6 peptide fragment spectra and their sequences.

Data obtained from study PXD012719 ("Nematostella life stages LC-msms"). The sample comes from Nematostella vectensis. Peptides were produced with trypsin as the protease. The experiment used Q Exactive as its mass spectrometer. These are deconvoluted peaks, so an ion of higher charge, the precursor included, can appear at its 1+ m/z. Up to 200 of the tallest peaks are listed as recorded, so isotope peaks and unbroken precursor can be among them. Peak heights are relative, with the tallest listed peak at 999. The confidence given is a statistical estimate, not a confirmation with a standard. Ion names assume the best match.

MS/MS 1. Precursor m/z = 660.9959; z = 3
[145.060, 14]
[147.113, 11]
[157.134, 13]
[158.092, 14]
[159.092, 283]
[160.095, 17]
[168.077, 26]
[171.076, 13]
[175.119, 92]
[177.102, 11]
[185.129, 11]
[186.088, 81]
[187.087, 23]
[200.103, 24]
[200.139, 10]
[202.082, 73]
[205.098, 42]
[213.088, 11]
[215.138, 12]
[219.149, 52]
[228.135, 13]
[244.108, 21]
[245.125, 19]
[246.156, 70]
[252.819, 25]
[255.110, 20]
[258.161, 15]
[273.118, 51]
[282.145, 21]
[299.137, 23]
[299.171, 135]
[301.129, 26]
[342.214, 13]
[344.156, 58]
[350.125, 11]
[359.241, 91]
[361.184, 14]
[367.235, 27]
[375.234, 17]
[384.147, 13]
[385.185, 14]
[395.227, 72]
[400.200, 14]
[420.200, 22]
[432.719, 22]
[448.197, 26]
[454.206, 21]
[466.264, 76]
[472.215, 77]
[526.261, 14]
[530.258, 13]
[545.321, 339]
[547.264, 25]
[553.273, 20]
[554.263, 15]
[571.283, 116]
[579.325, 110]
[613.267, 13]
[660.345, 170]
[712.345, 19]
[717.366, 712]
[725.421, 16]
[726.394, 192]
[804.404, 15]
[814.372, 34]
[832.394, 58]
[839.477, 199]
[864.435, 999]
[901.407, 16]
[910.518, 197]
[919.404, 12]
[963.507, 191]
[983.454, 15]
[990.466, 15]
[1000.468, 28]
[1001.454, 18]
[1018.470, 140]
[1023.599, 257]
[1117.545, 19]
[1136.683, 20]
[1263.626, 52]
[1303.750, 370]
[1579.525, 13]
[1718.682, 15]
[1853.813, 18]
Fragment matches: y1 +R at 175.119, y2 +A at 246.156, y3 +L at 359.241, y4 +W at 545.321, y6 +GD at 717.366, y7 +F at 864.435, y7²⁺ at 432.719, y8 +V at 963.507, y11 +GGW at 1263.626, b2 +SG at 145.060, b3 +G at 202.082, b4 +A at 273.118, b5 +A at 344.156, b6 +Q at 472.215, b7 +V at 571.283, b10 +FGG at 832.394, b11 +W at 1018.470, b12 +V at 1117.545, y1-NH3 at 158.092, y3-NH3 at 342.214, b4-H2O at 255.110, b6-H2O at 454.206, b7-H2O at 553.273, b11-H2O at 1000.468, b11-NH3 at 1001.454, a4 at 245.125, a10 at 804.404, int(LA-CO) at 157.134, int(FG-CO) at 177.102, int(LA) at 185.129, int(GGA) at 186.088, int(AQ) at 200.103, int(QV-CO) at 200.139, int(FG) at 205.098, int(QV) at 228.135, int(GW) at 244.108, int(AQV) at 299.171, int(GGW) at 301.129, int(VFGG) at 361.184, int(GGWV) at 400.200, int(FGGW) at 448.197, immonium W at 159.092, immonium W+i at 160.095
Candidates, best first:
#1 SGGAAQVFGGWVFGDWLAR - 99%
Modifications: none | Measured neutral mass: 1979.966 Da

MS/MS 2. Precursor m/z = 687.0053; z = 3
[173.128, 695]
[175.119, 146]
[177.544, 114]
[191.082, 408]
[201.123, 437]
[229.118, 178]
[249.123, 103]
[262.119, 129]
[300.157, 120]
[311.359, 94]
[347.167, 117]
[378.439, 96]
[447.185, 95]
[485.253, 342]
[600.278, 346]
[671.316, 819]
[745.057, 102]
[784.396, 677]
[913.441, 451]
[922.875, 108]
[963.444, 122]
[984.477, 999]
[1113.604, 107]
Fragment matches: y1 +R at 175.119, y3 +FY at 485.253, y4 +D at 600.278, y5 +A at 671.316, y6 +L at 784.396, y7 +E at 913.441, y8 +A at 984.477, b2 +TV at 201.123, a2 at 173.128, int(DI) at 229.118, int(ADI) at 300.157
Candidates, best first:
#1 TVFEADIDAIAELADFYR - 90%
Modifications: none | Measured neutral mass: 2057.994 Da

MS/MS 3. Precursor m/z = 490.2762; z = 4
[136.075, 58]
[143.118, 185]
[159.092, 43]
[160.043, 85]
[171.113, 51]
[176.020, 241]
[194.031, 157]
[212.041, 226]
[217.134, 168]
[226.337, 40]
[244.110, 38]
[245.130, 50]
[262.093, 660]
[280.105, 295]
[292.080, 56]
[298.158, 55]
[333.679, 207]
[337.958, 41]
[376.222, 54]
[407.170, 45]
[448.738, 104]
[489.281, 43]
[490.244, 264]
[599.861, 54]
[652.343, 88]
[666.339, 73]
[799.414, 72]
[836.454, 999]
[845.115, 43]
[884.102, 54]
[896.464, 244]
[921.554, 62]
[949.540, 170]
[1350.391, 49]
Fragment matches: y5 at 652.343, y6 +F at 799.414, y7 +P at 896.464, y7²⁺ at 448.738, b5²⁺ at 298.158, b6²⁺ +A at 333.679, b8 +IG at 836.454, b9 +L at 949.540, int(IG-CO) at 143.118, int(IG) at 171.113, int(GW) at 244.110, int(IM) at 245.130, int(YGW) at 407.170, immonium Y at 136.075, immonium W at 159.092
Candidates, best first:
#1 RGHIMAIGLIPFYGWVK - 90%
Modifications: none | Measured neutral mass: 1957.076 Da

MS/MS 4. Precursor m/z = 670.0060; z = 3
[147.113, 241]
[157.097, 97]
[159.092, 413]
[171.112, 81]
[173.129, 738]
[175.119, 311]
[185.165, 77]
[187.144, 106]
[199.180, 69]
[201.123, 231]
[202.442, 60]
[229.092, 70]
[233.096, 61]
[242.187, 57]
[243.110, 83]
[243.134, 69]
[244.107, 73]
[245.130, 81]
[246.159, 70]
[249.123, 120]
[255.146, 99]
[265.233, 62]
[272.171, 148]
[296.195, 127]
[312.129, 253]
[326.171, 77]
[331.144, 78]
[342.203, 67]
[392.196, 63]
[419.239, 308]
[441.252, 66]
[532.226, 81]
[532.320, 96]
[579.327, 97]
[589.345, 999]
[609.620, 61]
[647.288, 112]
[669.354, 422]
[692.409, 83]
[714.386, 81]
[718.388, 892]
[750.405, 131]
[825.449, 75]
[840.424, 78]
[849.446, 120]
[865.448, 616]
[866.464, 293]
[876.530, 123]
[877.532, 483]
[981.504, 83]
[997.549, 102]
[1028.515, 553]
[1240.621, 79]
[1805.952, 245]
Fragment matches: y1 +R at 175.119, y2 +P at 272.171, y3 +F at 419.239, y4 +I at 532.320, y5 +G at 589.345, y6 +E at 718.388, y7 +F at 865.448, y8 +Y at 1028.515, b2 +LK at 242.187, b7 at 849.446, y2-NH3 at 255.146, int(GI) at 171.112, int(TM) at 233.096, int(PF) at 245.130, int(FT) at 249.123, int(PFF) at 392.196
Candidates, best first:
#1 LKDPFFTMYFEGIFPR - 99%
Modifications: none | Measured neutral mass: 2006.996 Da

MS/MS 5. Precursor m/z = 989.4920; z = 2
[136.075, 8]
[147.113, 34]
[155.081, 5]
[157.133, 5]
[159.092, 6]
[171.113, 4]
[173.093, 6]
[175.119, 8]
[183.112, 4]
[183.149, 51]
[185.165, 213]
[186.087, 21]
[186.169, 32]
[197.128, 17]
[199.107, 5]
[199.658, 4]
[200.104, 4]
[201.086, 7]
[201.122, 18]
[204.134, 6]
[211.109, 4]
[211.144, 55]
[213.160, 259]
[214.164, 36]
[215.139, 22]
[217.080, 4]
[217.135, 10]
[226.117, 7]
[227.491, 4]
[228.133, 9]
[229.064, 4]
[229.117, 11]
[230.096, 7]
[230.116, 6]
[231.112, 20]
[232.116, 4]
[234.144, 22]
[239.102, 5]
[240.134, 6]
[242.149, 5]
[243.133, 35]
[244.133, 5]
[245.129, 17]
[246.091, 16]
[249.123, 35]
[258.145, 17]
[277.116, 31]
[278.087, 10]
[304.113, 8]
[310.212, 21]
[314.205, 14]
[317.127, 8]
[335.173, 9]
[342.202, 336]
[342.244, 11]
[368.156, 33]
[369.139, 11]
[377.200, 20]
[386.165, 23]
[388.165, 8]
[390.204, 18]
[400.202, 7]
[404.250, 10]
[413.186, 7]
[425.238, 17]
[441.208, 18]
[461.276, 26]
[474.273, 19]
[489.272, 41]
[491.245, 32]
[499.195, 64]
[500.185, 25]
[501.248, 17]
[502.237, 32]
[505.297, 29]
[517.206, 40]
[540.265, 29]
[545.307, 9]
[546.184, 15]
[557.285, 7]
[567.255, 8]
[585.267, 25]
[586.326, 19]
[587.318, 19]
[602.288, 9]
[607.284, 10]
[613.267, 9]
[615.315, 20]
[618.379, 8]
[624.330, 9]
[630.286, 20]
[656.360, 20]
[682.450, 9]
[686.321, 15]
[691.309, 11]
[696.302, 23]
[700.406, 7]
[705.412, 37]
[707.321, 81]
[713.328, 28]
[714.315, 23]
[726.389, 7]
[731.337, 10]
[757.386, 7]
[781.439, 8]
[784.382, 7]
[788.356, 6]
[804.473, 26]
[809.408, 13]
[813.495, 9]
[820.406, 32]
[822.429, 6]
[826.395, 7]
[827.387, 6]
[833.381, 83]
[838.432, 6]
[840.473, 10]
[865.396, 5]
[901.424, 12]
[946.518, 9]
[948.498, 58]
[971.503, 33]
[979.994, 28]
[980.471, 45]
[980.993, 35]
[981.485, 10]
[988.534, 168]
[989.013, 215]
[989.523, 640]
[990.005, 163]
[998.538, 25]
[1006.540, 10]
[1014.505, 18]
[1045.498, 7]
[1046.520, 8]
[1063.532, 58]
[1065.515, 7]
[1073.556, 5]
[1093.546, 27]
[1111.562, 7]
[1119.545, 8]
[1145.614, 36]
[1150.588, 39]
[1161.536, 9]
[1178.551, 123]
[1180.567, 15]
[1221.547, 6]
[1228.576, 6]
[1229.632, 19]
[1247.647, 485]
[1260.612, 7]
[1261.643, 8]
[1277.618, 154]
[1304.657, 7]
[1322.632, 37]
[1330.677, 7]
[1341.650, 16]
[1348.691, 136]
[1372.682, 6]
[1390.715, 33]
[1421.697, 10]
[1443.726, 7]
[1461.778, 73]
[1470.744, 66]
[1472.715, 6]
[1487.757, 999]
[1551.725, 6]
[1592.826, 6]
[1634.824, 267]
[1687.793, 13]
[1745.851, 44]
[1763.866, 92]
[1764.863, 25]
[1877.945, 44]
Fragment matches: y1 +K at 147.113, y2 +S at 234.144, y4 +GI at 404.250, y5 +T at 505.297, y6 +L at 618.379, y7 +S at 705.412, y8 +V at 804.473, y10 +SD at 1006.540, y12 +GS at 1150.588, y13 +P at 1247.647, y13²⁺ at 624.330, y14 +T at 1348.691, y15 +L at 1461.778, y16 +M at 1592.826, b2 +EA at 201.086, b4 +AN at 386.165, b5 +M at 517.206, b6 +L at 630.286, b7 +T at 731.337, y13-H2O at 1229.632, y13-H2O²⁺ at 615.315, y14-H2O at 1330.677, b4-H2O at 368.156, b4-NH3 at 369.139, b5-H2O at 499.195, b5-NH3 at 500.185, b6-NH3 at 613.267, b7-H2O at 713.328, b7-NH3 at 714.315, a2 at 173.093, int(GIS-H2O) at 240.134, int(GIS) at 258.145, int(ANM) at 317.127, int(AANM) at 388.165
Candidates, best first:
#1 EAANMLTPGSSDVSLTGISK - 99%
Modifications: none | Measured neutral mass: 1976.969 Da

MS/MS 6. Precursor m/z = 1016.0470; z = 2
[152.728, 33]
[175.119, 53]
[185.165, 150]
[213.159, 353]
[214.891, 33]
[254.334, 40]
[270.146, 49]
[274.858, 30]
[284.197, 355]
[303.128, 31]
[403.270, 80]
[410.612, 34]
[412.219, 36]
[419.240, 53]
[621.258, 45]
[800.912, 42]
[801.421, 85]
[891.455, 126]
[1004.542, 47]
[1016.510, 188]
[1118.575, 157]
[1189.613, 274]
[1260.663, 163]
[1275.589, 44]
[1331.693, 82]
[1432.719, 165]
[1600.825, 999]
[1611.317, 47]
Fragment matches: y1 +R at 175.119, y3 +LM at 419.240, y7 at 891.455, y8 +I at 1004.542, y9 +N at 1118.575, y10 +A at 1189.613, y11 +A at 1260.663, y12 +A at 1331.693, y13 +T at 1432.719, y15 +PA at 1600.825, y15²⁺ at 800.912, b2 +LV at 213.159, b3 +A at 284.197, a2 at 185.165, int(PAT) at 270.146, int(PATAA) at 412.219
Candidates, best first:
#1 LVAFPATAAANIC(+57.02)NVVLMR - 99%
Modifications: carbamidomethylation on C13 | Measured neutral mass: 2030.079 Da